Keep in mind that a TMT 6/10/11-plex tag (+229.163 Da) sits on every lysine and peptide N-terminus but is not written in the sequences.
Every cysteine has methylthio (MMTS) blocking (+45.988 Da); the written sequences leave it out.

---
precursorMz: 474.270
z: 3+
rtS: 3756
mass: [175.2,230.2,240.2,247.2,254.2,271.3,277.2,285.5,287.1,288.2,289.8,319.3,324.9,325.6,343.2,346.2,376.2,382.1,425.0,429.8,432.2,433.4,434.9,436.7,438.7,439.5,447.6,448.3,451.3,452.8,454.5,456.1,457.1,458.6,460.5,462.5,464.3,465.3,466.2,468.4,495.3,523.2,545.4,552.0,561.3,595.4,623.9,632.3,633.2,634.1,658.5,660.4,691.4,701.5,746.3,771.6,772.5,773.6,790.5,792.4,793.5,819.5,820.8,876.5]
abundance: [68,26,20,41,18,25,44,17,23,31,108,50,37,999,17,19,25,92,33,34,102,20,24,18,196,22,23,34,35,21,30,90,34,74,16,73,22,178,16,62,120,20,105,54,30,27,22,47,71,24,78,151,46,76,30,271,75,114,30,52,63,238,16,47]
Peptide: RCDIIIISGR
ID confidence: 0.99
Molecular formula: C57[13C]4H110N17[15N]O16S2
Intensity explained: 51%
Backbone bonds with an ion: 7 of 9
Protein: Vigilin (HDLBP, Q00341)
Order taken from the database: R1-D3
Annotation: 325.6 = b3^2+, 771.6 = y7, 438.7 = b5^2+, 495.3 = b6^2+, 545.4 = y5, 432.2 = y4, 382.1 = b4^2+, 658.5 = y6, 772.5 = y7 isotope, 175.2 = y1, 552.0 = b7^2+, 319.3 = y3, 876.5 = b5, 632.3 = b3-18, 595.4 = b8^2+, 623.9 = b9^2+, 433.4 = y4 isotope

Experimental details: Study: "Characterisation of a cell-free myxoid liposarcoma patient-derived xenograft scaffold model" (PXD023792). The sample derives from Homo sapiens. Conditions of this sample: material: decellularised tumour scaffold; clinical group: myxoid liposarcoma. Digestion of the proteins employed trypsin. The measurements used Orbitrap Fusion as the mass spectrometer and CID for fragmentation. The fragment scans are low resolution (about ±0.5 m/z).